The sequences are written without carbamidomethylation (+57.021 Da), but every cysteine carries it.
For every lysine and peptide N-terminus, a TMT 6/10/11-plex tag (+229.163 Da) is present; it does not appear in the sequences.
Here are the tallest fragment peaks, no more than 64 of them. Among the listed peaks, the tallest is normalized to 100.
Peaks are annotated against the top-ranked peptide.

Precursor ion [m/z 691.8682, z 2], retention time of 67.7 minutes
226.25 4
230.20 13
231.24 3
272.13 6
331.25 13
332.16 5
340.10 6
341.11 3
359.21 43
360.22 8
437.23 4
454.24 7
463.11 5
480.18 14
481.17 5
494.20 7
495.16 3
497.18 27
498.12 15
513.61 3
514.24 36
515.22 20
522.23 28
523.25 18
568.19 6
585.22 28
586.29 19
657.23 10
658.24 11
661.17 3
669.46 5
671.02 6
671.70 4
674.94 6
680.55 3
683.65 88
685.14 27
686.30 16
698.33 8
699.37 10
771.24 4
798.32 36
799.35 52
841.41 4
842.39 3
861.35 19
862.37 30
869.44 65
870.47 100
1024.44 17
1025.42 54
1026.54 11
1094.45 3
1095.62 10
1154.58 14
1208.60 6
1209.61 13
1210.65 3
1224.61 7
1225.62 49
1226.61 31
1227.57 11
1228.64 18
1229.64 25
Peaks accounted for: 514.24 -> y4, 585.22 -> y5 +A, 698.33 -> y6 +L, 861.35 -> y7 +Y, 1024.44 -> y8 +Y, 359.21 -> b1 +E, 522.23 -> b2 +Y, 685.14 -> b3 +Y, 798.32 -> b4 +L, 869.44 -> b5 +A, 1094.45 -> b7 +PQ, 1208.60 -> b8 +N, 272.13 -> y2-NH3, 497.18 -> y4-NH3, 568.19 -> y5-NH3, 331.25 -> a1, 494.20 -> a2, 657.23 -> a3, 841.41 -> a5, 683.65 -> precursor-NH3++, 360.22 -> b1 M+1
Best hit: EYYLAPQNR (prob. 99%)
Calculated monoisotopic mass: 1381.7193 Da; Explained intensity: 43%; Backbone bonds with an ion: 7 of 8; Stretches of unproven order: P6-Q7

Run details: Derived from Paratrimastix pyriformis. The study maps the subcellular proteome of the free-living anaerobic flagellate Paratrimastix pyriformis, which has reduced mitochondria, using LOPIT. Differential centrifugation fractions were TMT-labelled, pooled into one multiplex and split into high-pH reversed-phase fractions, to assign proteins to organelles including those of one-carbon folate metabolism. Sample conditions: material: cells; tmt channels: differential centrifugation subcellular fractions (LOPIT). The sample was digested using trypsin. Which instrument and fragmentation? Orbitrap Fusion and CID. Fragment m/z values are accurate only to about 0.5.